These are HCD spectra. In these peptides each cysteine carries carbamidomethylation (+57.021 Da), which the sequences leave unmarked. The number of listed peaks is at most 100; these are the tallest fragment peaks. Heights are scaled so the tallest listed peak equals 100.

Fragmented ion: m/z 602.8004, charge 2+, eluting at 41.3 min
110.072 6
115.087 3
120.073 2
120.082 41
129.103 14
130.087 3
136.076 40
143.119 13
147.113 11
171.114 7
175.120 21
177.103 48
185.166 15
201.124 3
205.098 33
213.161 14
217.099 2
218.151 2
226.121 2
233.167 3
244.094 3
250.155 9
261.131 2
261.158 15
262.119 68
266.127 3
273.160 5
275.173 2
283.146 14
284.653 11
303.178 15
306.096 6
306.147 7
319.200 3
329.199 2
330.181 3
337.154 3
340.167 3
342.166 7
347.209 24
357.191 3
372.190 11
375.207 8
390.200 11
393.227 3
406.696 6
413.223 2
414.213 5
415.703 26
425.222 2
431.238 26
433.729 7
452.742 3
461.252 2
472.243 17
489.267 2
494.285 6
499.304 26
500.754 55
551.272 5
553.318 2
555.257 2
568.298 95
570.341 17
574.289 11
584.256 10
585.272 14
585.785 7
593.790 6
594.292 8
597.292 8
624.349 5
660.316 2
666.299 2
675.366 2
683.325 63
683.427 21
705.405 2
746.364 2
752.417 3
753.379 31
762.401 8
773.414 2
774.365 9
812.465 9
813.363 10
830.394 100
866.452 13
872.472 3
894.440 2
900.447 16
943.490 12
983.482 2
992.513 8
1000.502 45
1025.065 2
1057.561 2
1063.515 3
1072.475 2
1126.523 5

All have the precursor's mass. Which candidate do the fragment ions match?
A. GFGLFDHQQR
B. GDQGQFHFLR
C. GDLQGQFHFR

Choose A, GFGLFDHQQR. Matching b and y ions: 16 for A, 3 for B and 2 for C.

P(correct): 99%
Identified fragments: 110.072: immonium H | 120.082: immonium F | 143.119: int GL-CO | 171.114: int GL | 175.120: y(1)+ | 177.103: a(2)+ | 205.098: b(2)+ | 262.119: b(3)+ | 266.127: int HQ | 303.178: y(2)+ | 342.166: y(5)++ | 347.209: a(4)+ | 357.191: b(4)-H2O+ | 375.207: b(4)+ | 406.696: y(6)-H2O++ | 414.213: y(3)-NH3+ | 415.703: y(6)++ | 431.238: y(3)+ | 472.243: y(7)++ | 500.754: y(8)++ | 551.272: y(4)-NH3+ | 568.298: y(4)+ | 574.289: y(9)++ | 593.790: precursor-H2O++ | 594.292: precursor-NH3++ | 666.299: y(5)-NH3+ | 683.325: y(5)+ | 746.364: a(7)+ | 774.365: b(7)+ | 813.363: y(6)-NH3+ | 830.394: y(6)+ | 983.482: y(8)-NH3+ | 1000.502: y(8)+